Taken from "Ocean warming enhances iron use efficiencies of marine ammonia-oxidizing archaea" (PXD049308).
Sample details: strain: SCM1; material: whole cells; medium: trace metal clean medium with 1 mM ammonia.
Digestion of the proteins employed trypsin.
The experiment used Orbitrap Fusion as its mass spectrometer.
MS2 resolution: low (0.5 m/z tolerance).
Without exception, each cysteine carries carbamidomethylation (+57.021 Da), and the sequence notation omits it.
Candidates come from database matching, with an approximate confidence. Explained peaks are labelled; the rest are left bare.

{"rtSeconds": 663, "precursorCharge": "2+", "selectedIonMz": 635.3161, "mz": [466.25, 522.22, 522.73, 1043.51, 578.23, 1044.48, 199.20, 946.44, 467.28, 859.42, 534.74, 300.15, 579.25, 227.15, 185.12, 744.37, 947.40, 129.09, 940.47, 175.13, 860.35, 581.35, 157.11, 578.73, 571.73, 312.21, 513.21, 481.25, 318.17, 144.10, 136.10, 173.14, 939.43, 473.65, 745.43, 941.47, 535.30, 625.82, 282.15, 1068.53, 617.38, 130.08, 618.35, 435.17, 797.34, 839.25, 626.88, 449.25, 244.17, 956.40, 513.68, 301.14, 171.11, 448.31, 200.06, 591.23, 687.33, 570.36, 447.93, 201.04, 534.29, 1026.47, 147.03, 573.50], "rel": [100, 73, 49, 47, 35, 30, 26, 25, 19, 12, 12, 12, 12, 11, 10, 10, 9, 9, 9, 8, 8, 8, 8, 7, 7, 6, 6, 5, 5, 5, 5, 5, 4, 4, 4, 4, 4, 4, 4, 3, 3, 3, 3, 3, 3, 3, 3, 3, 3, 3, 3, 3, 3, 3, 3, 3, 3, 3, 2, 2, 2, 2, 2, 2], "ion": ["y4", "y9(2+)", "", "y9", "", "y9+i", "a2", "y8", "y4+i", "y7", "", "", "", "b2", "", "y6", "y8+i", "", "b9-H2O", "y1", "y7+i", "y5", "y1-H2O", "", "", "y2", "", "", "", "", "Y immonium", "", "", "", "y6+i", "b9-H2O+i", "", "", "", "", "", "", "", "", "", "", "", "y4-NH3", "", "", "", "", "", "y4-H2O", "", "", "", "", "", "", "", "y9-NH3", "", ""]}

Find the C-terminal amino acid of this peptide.
Arginine (R).

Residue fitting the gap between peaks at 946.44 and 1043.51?
The interval measures 97.07 and matches proline (P), residue mass 97.05.

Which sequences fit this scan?
ILPSDYDPGHR, confident, 99%

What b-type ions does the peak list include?
b2.

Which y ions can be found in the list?
y1, y2, y4, y5, y6, y7, y8 and y9.

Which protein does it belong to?
Glutamine synthetase (Nmar_1771, A9A3W7), residues 78 to 88.